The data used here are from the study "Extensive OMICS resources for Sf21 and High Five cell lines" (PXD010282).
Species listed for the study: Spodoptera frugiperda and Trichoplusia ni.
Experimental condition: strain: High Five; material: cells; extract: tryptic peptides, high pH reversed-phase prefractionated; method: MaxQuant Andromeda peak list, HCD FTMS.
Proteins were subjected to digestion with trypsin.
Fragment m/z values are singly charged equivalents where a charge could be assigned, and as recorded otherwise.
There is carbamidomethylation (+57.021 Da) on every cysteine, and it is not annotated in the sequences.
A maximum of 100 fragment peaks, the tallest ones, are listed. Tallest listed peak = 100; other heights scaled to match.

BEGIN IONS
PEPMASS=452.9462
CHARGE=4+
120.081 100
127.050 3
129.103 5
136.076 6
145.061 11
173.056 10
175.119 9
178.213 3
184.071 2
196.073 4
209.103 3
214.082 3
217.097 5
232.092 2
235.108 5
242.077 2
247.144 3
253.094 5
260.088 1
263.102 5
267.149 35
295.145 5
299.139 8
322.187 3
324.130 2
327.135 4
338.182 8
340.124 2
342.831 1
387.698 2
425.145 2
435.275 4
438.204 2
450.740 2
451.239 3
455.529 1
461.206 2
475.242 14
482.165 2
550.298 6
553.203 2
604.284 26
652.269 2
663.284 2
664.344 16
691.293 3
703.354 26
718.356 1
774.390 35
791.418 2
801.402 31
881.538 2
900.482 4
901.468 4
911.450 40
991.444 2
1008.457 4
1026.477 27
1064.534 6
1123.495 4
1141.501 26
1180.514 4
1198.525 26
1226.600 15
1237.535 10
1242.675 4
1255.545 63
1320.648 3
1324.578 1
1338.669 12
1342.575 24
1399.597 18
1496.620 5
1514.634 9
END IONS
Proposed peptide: FFDGSGGN[Deamidated]DHAVEHYR
Estimated probability: 95%
Also possible: none in contention
PTMs: deamidation on N8; Formula: C79H105N23O27; Calculated monoisotopic mass: 1807.7550 Da; Matched intensity: 78%; Cleavages seen: 14 of 15; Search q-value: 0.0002; Measured neutral mass: 1807.756 Da
What each peak is: F immonium (120.081); GS-H2O internal (127.050); Y immonium (136.076); GS internal (145.061); DG internal (173.056); y1 (175.119); HA internal (209.103); FD-CO internal (235.108); DGS-H2O internal (242.077); DH internal (253.094); DGS internal (260.088); FD internal (263.102); a2 (267.149); b2 (295.145); DHA internal (324.130); y2 (338.182); y8+++ (342.831); y6++ (387.698); GN[Deamidated]DH internal (425.145); y3 (475.242); y4 (604.284); y12-NH3++ (663.284); y13-H2O++ (691.293); y5 (703.354); y6 (774.390); y7 (911.450); y8-H2O (1008.457); y8 (1026.477); y9-H2O (1123.495); y9 (1141.501); y10-H2O (1180.514); y10 (1198.525); y11-H2O (1237.535); y11 (1255.545); y12-H2O (1324.578); y12 (1342.575); y13 (1399.597); y14-H2O (1496.620); y14 (1514.634)